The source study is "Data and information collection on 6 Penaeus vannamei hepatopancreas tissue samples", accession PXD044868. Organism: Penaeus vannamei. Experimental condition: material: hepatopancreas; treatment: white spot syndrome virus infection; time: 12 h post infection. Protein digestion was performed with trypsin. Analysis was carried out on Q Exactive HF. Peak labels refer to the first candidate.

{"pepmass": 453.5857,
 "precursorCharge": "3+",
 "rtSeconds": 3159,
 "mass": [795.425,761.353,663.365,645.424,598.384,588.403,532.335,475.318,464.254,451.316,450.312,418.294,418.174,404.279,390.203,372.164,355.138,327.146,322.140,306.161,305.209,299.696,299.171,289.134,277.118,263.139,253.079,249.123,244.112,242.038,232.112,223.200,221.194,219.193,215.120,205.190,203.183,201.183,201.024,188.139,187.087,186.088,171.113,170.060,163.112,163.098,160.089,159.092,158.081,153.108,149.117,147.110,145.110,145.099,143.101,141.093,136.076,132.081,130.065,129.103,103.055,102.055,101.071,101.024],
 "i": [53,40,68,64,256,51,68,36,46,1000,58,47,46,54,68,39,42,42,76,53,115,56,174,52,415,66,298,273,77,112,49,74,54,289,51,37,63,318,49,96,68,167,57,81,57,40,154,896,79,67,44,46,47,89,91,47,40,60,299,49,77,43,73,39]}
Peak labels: y1 +K(itraq8) at 451.32; y2 +F at 598.38; y2(2+) at 299.70; b2 +FE at 277.12; b3 +I at 390.20; b6 +GQW at 761.35; a2 at 249.12; int(IGQ) at 299.17; int(GQW) at 372.16; immonium Q at 101.07; immonium E at 102.06; immonium W at 159.09; intact tag at 305.21
ID: FEIGQWFK(itraq8)
Match probability: 90%
PTMs: an iTRAQ 8-plex tag on K8 | Monoisotopic mass: 1357.7337 Da | Precursor mass error: +1.1 ppm | Matched intensity: 45% | Backbone bonds with an ion: 4 of 7 | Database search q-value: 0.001 | Taxon: Penaeus vannamei | Neutral mass: 1357.735 Da